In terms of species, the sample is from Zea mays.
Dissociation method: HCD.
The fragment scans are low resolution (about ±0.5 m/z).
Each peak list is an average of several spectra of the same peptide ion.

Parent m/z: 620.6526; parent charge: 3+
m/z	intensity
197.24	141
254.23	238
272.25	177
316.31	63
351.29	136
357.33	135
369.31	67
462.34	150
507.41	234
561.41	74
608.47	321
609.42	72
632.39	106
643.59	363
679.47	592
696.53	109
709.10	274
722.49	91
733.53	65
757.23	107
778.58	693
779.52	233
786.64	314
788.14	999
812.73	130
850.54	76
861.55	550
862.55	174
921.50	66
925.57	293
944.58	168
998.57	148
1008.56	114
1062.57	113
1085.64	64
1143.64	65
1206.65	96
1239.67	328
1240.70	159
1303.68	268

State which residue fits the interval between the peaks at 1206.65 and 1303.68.
Between the peaks lies a gap of 97.03, matching proline (P), for which the residue mass is 97.05.

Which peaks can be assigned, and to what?
507.41	y4
254.23	y4++
608.47	y5 +T
679.47	y6 +A
778.58	y7 +V
925.57	y8 +M[+15.9949]
1062.57	y9 +H
1206.65	y11 +GS
1303.68	y12 +P
709.10	y13++ +L
788.14	y15++ +TG
643.59	y12-H2O++
369.31	b4-H2O
609.42	y5 M+1
779.52	y7 M+1

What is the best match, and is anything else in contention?
ATITGLPGSHM[+15.9949]VATGQFR
Estimated confidence: 99%

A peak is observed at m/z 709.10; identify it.
For m/z 709.10, the assignment is y13++: the last 13 residues (LPGSHMVATGQFR), charge 2+.